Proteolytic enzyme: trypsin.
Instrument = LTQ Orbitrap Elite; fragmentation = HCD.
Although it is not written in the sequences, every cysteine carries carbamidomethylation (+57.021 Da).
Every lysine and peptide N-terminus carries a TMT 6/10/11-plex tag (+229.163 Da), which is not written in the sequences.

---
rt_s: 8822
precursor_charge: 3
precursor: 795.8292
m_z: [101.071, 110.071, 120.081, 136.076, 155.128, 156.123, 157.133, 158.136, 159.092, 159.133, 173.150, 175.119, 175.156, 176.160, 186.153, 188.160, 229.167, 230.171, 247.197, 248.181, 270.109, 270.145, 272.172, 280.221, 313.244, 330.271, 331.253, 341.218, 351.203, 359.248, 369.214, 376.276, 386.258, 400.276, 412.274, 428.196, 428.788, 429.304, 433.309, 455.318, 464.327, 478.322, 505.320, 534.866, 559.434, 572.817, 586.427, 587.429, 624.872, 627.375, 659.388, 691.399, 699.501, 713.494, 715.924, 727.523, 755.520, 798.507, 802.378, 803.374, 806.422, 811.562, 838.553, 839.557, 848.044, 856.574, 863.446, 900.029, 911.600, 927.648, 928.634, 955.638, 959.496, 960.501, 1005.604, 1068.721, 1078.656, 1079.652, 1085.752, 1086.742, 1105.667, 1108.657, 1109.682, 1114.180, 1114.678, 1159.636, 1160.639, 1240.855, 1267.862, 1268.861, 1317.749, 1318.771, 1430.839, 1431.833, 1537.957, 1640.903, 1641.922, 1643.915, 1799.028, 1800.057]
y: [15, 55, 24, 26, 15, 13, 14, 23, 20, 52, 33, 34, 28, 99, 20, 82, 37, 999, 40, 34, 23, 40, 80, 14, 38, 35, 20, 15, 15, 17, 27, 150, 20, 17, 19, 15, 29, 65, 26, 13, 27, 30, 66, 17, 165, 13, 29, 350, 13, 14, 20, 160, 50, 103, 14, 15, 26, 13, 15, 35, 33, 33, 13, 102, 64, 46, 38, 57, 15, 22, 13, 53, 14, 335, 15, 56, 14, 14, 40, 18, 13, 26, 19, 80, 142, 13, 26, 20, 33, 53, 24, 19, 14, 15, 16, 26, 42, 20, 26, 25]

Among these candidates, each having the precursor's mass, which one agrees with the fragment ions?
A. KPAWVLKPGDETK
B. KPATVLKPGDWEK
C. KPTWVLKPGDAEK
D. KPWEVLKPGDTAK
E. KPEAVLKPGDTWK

Answer B: KPATVLKPGDWEK.

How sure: very high, 99%
Fragment ions:
230.171,whole tag
587.429,b1
960.501,y6
559.434,a1
691.399,y3
376.276,y1
713.494,b7^2
839.557,int PATVLK
505.320,y2
848.044,b10^2
900.029,y12^2
1068.721,b6
955.638,b5
856.574,b4
270.145,int PAT
863.446,y5
806.422,y4
478.322,b5^2
428.788,b4^2
369.214,int PATV
755.520,b3
1317.749,y7
270.109,int PGD
659.388,y7^2
159.092,imm W
359.248,y1-NH3
534.866,b6^2
727.523,a3
1431.833,y8 isotope
1005.604,b12^2
715.924,y8^2
1430.839,y8
838.553,b4-H2O